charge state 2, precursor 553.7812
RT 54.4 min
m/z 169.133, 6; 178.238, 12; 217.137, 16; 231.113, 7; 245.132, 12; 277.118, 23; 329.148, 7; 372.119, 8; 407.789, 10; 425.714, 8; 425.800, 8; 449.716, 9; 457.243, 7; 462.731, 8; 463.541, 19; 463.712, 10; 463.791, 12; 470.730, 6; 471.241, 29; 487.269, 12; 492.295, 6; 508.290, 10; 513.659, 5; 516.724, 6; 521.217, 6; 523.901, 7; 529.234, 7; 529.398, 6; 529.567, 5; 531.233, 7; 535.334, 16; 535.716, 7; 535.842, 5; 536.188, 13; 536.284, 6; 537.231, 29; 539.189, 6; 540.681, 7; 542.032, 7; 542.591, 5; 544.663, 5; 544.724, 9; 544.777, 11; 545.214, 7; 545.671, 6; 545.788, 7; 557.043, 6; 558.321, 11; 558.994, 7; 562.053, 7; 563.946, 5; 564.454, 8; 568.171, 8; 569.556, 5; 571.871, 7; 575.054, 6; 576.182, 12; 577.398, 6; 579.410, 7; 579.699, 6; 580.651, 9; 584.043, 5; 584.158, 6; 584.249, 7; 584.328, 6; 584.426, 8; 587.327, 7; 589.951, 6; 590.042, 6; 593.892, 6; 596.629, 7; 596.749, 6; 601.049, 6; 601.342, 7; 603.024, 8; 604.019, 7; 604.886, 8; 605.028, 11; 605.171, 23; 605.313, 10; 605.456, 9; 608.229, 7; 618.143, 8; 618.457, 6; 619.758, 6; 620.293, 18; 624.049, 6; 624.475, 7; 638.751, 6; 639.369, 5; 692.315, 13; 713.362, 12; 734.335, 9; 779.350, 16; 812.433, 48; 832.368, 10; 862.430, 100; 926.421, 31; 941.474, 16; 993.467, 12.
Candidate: IMKNPEVEF, probability 99%
PTMs: none
Molecular formula: C50H79N11O15S
Error: +0.1 ppm
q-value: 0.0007
Protein: DNA-directed RNA polymerases I and III subunit RPAC2 (POLR1D, P0DPB6)
Residues: 59-67
Protein's organism: Homo sapiens
Residues whose order the peaks leave open: none
Peak assignments:
862.430 y7
812.433 b7
471.241 b8++
277.118 y2-H2O
620.293 y5
941.474 b8
217.137 a2
993.467 y8
487.269 b4
713.362 b6
245.132 b2
544.777 precursor-H2O++
734.335 y6
462.731 b8-NH3++
584.328 b5

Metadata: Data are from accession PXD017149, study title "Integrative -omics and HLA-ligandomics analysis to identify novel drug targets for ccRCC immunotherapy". Sample species: Homo sapiens. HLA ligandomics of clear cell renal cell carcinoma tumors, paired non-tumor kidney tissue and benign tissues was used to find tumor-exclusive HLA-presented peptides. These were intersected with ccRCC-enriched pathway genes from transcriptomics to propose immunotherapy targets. Recorded for this sample: material: kidney tumor tissue; clinical group: clear cell renal cell carcinoma. The peptides were not produced by a protease digestion step. The peptide ions were fragmented by CID; the mass spectrometer was LTQ Orbitrap.